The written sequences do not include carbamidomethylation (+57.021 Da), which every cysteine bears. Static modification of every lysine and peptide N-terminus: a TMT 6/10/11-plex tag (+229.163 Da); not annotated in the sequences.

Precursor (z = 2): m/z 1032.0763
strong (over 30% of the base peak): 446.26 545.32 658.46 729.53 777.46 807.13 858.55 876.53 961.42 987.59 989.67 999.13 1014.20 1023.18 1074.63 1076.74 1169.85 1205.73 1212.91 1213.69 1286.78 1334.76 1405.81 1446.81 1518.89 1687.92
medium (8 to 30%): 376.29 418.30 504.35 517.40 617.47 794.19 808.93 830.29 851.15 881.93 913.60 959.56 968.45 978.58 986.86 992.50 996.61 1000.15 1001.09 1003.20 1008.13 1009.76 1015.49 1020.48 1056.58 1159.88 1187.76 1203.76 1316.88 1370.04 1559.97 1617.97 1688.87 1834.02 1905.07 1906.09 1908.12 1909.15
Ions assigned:
777.46	y(4)+
1405.81	y(10)+
1334.76	y(9)+
876.53	y(5)+
1076.74	y(7)+
658.46	b(4)+
1286.78	b(10)+
858.55	b(6)+
987.59	b(7)+
1205.73	y(8)+
729.53	b(5)+
1518.89	y(11)+
545.32	b(3)+
1023.18	parent-H2O++
1687.92	b(13)+
446.26	b(2)+
1074.63	b(8)+
989.67	y(6)+
1446.81	b(11)+
1617.97	y(12)+
1187.76	b(9)+ or y(8)-H2O+
617.47	y(3)+
504.35	y(2)+
376.29	y(1)+
1056.58	b(8)-H2O+
517.40	a(3)+
1688.87	b(13)+ isotope
1559.97	b(12)+
418.30	a(2)+
959.56	a(7)+
Match: SEVLAEESIVCLQK
Conf.: very high, 99%
Other candidates: none
Formula: C84[13C]8H157N19[15N]2O29S | Theoretical neutral mass: 2062.1386 Da | Cleavages seen: 12 of 13 | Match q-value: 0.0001 | Species: Homo sapiens | Measured neutral mass: 2062.138 Da

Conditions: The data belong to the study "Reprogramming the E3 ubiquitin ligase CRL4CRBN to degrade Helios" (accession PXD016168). The sample material stems from Homo sapiens. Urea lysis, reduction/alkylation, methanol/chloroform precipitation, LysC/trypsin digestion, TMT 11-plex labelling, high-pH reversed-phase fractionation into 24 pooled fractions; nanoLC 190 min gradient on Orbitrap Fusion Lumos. Experimental condition: run type: fraction series; strain: Jurkat; material: cells; health: T-cell acute lymphoblastic leukemia cell line; time: 4 hours; tmt channels: vehicle (DMSO) x3, ALV1 1 µM, ALV2 1 µM; fraction: 14. Enzyme: trypsin. Spectra were acquired by CID fragmentation; the instrument was Orbitrap Fusion Lumos. Expect fragment mass errors of up to 0.5 m/z.